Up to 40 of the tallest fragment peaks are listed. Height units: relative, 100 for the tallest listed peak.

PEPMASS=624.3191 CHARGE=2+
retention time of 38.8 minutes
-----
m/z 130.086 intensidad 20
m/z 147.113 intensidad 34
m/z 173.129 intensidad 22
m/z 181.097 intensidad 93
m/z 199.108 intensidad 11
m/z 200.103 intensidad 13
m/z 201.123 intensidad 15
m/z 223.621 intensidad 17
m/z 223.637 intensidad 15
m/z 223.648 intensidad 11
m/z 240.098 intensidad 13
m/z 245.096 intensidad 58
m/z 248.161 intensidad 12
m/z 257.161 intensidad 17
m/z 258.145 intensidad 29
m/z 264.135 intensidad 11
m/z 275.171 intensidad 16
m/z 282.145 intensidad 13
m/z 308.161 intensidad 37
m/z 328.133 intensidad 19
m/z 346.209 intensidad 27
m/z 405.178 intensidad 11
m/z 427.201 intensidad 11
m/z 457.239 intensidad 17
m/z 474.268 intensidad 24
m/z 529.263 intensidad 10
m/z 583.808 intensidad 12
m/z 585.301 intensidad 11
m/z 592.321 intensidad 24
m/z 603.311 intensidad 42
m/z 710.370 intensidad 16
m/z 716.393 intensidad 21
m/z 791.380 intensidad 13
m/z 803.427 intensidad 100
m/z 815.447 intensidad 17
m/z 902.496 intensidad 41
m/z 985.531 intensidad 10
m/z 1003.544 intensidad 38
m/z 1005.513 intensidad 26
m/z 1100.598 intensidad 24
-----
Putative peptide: M[+15.9949]PTVSIEQAQK (almost certain)
Modifications: oxidation on M1
Calculated mass: 1246.6227 Da
Intensity explained: 79%
Cleavages seen: 10 of 10
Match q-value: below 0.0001
Protein match: glutamate synthase (ferredoxin) (KK1_032080, A0A151RUY7)
Residues: 796-806
Taxon: Cajanus cajan
Annotated peaks: 803.43 [y7], 181.10 [b2-CH4SO], 245.10 [b2], 603.31 [y5], 902.50 [y8], 1003.54 [y9], 147.11 [y1], 258.15 [y2-NH3], 346.21 [y3], 474.27 [y4], 592.32 [precursor-CH4SO^2], 1100.60 [y10], 173.13 [int TV-CO], 716.39 [y6], 130.09 [y1-NH3], 328.13 [b3-H2O], 257.16 [y2-H2O], 457.24 [y4-NH3], 710.37 [b7-CH4SO], 275.17 [y2], 201.12 [int TV], 200.10 [int QA], 282.15 [b3-CH4SO], 199.11 [int PT], 427.20 [b4-H2O], 585.30 [y5-H2O], 985.53 [y9-H2O]

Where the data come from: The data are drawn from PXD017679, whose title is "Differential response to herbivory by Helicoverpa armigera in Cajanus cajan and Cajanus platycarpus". organism=Cajanus cajan. Leaf proteomes of pod borer susceptible Cajanus cajan and resistant wild relative Cajanus platycarpus are compared after Helicoverpa armigera herbivory. The design likely includes control and herbivore-fed leaves at time points such as 96 h. Conditions of this sample: material: leaf. The enzyme used for digestion was trypsin. Measured on Q Exactive HF.